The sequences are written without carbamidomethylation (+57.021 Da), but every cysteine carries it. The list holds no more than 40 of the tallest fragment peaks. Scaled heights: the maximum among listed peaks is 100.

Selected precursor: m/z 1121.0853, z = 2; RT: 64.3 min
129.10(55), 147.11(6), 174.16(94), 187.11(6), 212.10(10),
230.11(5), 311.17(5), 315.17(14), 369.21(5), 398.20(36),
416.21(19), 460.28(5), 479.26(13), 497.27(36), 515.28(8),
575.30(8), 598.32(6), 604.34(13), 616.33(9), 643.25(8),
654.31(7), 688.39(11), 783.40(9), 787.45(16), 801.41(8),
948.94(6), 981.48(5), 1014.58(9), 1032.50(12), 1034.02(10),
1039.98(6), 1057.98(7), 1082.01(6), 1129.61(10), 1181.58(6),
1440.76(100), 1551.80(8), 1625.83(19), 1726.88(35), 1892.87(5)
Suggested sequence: SVQTVTGQPDVDQVVLDEAIK
Match confidence: 0.99
Alternatives: none in contention
Formula: C96H161N25O36
Mass error: +1.1 ppm
Bond coverage: 13 of 20
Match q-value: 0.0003
Annotation:
129.10(55) y1-H2O, 147.11(6) y1, 174.16(94) n/a, 187.11(6) b2, 212.10(10) int(QT-H2O),
230.11(5) int(QT), 311.17(5) n/a, 315.17(14) b3, 369.21(5) n/a, 398.20(36) b4-H2O,
416.21(19) b4, 460.28(5) y4, 479.26(13) n/a, 497.27(36) b5-H2O, 515.28(8) b5,
575.30(8) y5, 598.32(6) b6-H2O, 604.34(13) n/a, 616.33(9) b6, 643.25(8) n/a,
654.31(7) int(PDVDQV), 688.39(11) y6, 783.40(9) b8-H2O, 787.45(16) y7, 801.41(8) b8,
948.94(6) n/a, 981.48(5) n/a, 1014.58(9) y9, 1032.50(12) n/a, 1034.02(10) n/a,
1039.98(6) n/a, 1057.98(7) n/a, 1082.01(6) n/a, 1129.61(10) y10, 1181.58(6) n/a,
1440.76(100) y13, 1551.80(8) y14-NH3, 1625.83(19) y15, 1726.88(35) y16, 1892.87(5) n/a

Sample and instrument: Peptides were produced with trypsin as the protease. Tandem mass spectra were obtained on Q Exactive HF.